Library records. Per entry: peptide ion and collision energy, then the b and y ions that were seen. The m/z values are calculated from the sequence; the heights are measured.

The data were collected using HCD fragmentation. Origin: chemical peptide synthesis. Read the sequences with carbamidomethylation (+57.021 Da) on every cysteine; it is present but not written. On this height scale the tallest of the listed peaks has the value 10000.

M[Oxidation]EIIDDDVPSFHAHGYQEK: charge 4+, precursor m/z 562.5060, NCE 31
x=147.1128 y=800 y1
x=276.1554 y=300 y2
x=277.0853 y=1500 b2
x=381.1825 y=200 y6^2
x=390.1693 y=3999 b3
x=404.2140 y=200 y3
x=434.2072 y=4099 y11^3
x=467.2299 y=100 y12^3
x=485.2305 y=700 y8^2
x=503.2534 y=1200 b4
x=558.7647 y=1000 y9^2
x=567.2773 y=300 y4
x=602.2807 y=2100 y10^2
x=618.2803 y=700 b5
x=624.2988 y=1000 y5
x=650.8071 y=10000 y11^2
x=700.3413 y=200 y12^2
x=733.3073 y=500 b6
x=761.3577 y=1000 y6
x=815.3682 y=200 y14^2
x=832.3948 y=1000 y7
x=848.3342 y=2400 b7
x=969.4537 y=500 y8
x=1116.5221 y=100 y9
x=1203.5542 y=100 y10

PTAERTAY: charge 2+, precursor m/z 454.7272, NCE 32
x=182.0812 y=500 y1
x=199.1077 y=900 b2
x=328.6718 y=200 b6^2
x=364.1903 y=300 b7^2
x=510.2671 y=700 y4
x=639.3097 y=1000 y5
x=656.3362 y=100 b6
x=710.3468 y=6001 y6
x=727.3734 y=300 b7
x=811.3945 y=10000 y7

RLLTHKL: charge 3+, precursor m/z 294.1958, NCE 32
x=132.1019 y=200 y1
x=199.1315 y=600 y3^2
x=249.6554 y=200 y4^2
x=260.1969 y=2900 y2
x=270.1924 y=10000 b2
x=311.1952 y=200 b5^2
x=375.2427 y=400 b6^2
x=383.2765 y=2600 b3
x=397.2558 y=1400 y3
x=484.3242 y=700 b4
x=498.3035 y=500 y4
x=621.3831 y=300 b5

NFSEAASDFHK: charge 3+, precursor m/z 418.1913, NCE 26
x=147.1128 y=1744 y1
x=216.1237 y=2791 y3^2
x=262.1186 y=2094 b2
x=273.6372 y=465 y4^2
x=284.1717 y=1976 y2
x=317.1532 y=3372 y5^2
x=349.1506 y=233 b3
x=352.6718 y=2791 y6^2
x=388.1903 y=5933 y7^2
x=431.2401 y=3257 y3
x=452.7116 y=3489 y8^2
x=496.2276 y=6396 y9^2
x=546.2671 y=3489 y4
x=549.2303 y=698 b5
x=569.7618 y=1279 y10^2
x=633.2991 y=7676 y5
x=704.3362 y=6396 y6
x=775.3734 y=10000 y7
x=904.4159 y=1047 y8
x=991.4479 y=465 y9

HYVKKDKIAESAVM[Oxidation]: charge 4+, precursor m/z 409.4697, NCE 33
x=166.0532 y=10000 y1
x=264.6501 y=200 b4^2
x=265.1216 y=400 y2
x=300.5081 y=500 b7^3
x=301.1295 y=8799 b2
x=328.6976 y=800 b5^2
x=338.2028 y=1700 b8^3
x=361.8818 y=1000 b9^3
x=386.2110 y=700 b6^2
x=400.1979 y=2400 b3
x=404.8960 y=400 b10^3
x=433.9067 y=1000 b11^3
x=445.5831 y=200 y12^3
x=450.2585 y=1899 b7^2
x=457.5858 y=900 b12^3
x=506.8005 y=1100 b8^2
x=542.3191 y=1300 b9^2
x=606.8404 y=1100 b10^2
x=618.3369 y=100 y11^2
x=650.3564 y=1300 b11^2
x=656.3879 y=200 b5
x=667.8710 y=100 y12^2
x=685.8750 y=2900 b12^2
x=771.4148 y=200 b6
x=1012.5938 y=100 b8
x=1083.6310 y=100 b9

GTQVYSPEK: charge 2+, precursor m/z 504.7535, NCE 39
x=147.1128 y=2200 y1
x=159.0764 y=1300 b2
x=276.1554 y=1200 y2
x=287.1350 y=1000 b3
x=312.1554 y=100 y5^2
x=373.2082 y=10000 y3
x=386.2034 y=200 b4
x=460.2402 y=4700 y4
x=623.3035 y=3201 y5
x=722.3719 y=1899 y6
x=850.4305 y=400 y7

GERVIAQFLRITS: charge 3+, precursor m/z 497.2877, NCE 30
x=106.0499 y=2400 y1
x=207.0975 y=1000 y2
x=278.1661 y=500 b5^2
x=313.6847 y=1100 b6^2
x=343.1725 y=1000 b3
x=368.7213 y=800 y6^2
x=377.7140 y=600 b7^2
x=442.2408 y=2700 b4
x=451.2481 y=600 b8^2
x=468.2691 y=300 y8^2
x=476.2827 y=2200 y4
x=555.3250 y=4199 b5
x=585.8408 y=3501 b10^2
x=589.3668 y=7500 y5
x=626.3621 y=5601 b6
x=642.3828 y=1300 b11^2
x=652.3959 y=500 y11^2
x=692.9066 y=2000 b12^2
x=736.4352 y=10000 y6
x=754.4206 y=3799 b7
x=864.4938 y=1899 y7
x=901.4890 y=1100 b8
x=935.5309 y=600 y8

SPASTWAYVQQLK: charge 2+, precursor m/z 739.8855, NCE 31
x=147.1128 y=2100 y1
x=185.0921 y=8501 b2
x=256.1292 y=9502 b3
x=260.1969 y=1600 y2
x=343.1612 y=2400 b4
x=388.2554 y=2400 y3
x=444.2089 y=900 b5
x=516.3140 y=4199 y4
x=518.2847 y=200 y8^2
x=615.3824 y=4399 y5
x=630.2882 y=700 b6
x=696.3695 y=1400 y12^2
x=701.3253 y=800 b7
x=778.4457 y=7100 y6
x=849.4828 y=10000 y7
x=864.3887 y=800 b8
x=963.4570 y=600 b9
x=1035.5621 y=8198 y8
x=1091.5156 y=200 b10
x=1136.6099 y=4399 y9
x=1219.5742 y=100 b11
x=1223.6418 y=5498 y10
x=1294.6790 y=3501 y11

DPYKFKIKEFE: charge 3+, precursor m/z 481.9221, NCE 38
x=148.0604 y=10000 y1
x=213.0870 y=2300 b2
x=295.1288 y=3301 y2
x=376.1503 y=500 b3
x=397.2263 y=300 y6^2
x=424.1714 y=300 y3
x=470.7606 y=400 y7^2
x=504.2453 y=300 b4
x=534.8080 y=1700 y8^2
x=552.2664 y=3799 y4
x=616.3397 y=2300 y9^2
x=651.3137 y=500 b5
x=664.8661 y=600 y10^2
x=665.3505 y=2700 y5
x=793.4454 y=3101 y6
x=940.5139 y=2200 y7
x=1068.6088 y=500 y8

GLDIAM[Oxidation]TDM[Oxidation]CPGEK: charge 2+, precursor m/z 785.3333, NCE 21
x=147.1128 y=1899 y1
x=171.1128 y=700 b2
x=276.1554 y=500 y2
x=286.1397 y=7202 b3
x=333.1768 y=600 y3
x=399.2238 y=4399 b4
x=430.2296 y=7700 y4
x=470.2609 y=4399 b5
x=550.7065 y=900 y9^2
x=586.2250 y=3301 y10^2
x=590.2603 y=2300 y5
x=617.2963 y=3000 b6
x=642.7671 y=4700 y11^2
x=700.2805 y=4099 y12^2
x=718.3440 y=1200 b7
x=737.2957 y=1899 y6
x=756.8226 y=300 y13^2
x=833.3710 y=800 b8
x=852.3226 y=3301 y7
x=953.3703 y=6299 y8
x=980.4064 y=800 b9
x=1100.4056 y=7100 y9
x=1140.4370 y=2300 b10
x=1171.4427 y=10000 y10
x=1237.4897 y=100 b11
x=1284.5269 y=600 y11
x=1294.5112 y=100 b12
x=1399.5538 y=400 y12
x=1423.5538 y=1000 b13

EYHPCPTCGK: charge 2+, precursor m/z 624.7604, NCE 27
x=147.1128 y=200 y1
x=204.1343 y=600 y2
x=364.1649 y=400 y3
x=410.1780 y=700 y7^2
x=430.1721 y=6099 b3
x=478.7075 y=5000 y8^2
x=560.2391 y=1200 y9^2
x=562.2654 y=1500 y5
x=687.2555 y=300 b5
x=722.2960 y=500 y6
x=819.3488 y=10000 y7
x=885.3560 y=100 b7
x=956.4077 y=400 y8
x=1045.3866 y=200 b8
x=1102.4081 y=300 b9

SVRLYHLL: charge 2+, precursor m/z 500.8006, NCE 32
x=132.1019 y=500 y1
x=187.1077 y=100 b2
x=245.1860 y=1700 y2
x=343.2088 y=400 b3
x=378.7112 y=10000 b6^2
x=382.2449 y=500 y3
x=435.2532 y=1700 b7^2
x=456.2929 y=500 b4
x=619.3562 y=6099 b5
x=756.4152 y=9902 b6
x=814.4934 y=200 y6
x=869.4992 y=200 b7